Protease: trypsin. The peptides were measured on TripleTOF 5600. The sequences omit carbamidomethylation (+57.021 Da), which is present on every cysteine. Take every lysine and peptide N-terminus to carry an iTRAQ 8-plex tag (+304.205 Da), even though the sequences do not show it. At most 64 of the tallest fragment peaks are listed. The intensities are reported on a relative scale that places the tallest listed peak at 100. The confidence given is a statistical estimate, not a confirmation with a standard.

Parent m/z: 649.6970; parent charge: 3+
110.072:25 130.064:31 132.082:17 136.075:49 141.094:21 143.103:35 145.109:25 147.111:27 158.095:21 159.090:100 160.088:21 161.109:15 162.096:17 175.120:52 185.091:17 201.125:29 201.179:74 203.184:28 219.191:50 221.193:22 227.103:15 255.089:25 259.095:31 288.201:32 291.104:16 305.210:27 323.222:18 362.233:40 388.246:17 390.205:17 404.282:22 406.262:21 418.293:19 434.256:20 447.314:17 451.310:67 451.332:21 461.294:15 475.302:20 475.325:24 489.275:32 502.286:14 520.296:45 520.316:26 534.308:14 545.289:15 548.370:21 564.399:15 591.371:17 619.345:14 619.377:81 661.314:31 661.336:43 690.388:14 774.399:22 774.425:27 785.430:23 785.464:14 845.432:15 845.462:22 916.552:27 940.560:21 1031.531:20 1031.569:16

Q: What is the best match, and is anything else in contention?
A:
  TNVPSIWAIGDVTNR - fairly high

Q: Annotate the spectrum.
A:
  175.120 y1
  390.205 y3
  489.275 y4
  661.336 y6
  774.399 y7
  845.462 y8
  1031.531 y9
  406.262 b1
  520.296 b2
  619.377 b3
  916.552 b6
  158.095 y1-NH3
  502.286 b2-H2O
  591.371 a3
  159.090 Imm-W

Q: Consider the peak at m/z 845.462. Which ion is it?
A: The identity of the m/z 845.462 peak is y8: the last 8 residues (AIGDVTNR), charge 1+.

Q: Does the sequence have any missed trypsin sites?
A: No, none.

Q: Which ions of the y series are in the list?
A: y1, y3, y4, y6, y7, y8 and y9.

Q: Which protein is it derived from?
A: Glutathione reductase (Ahy_B09g098364, A0A444XR59), residues 326 to 340; the same sequence is also encoded elsewhere (other genes: 1).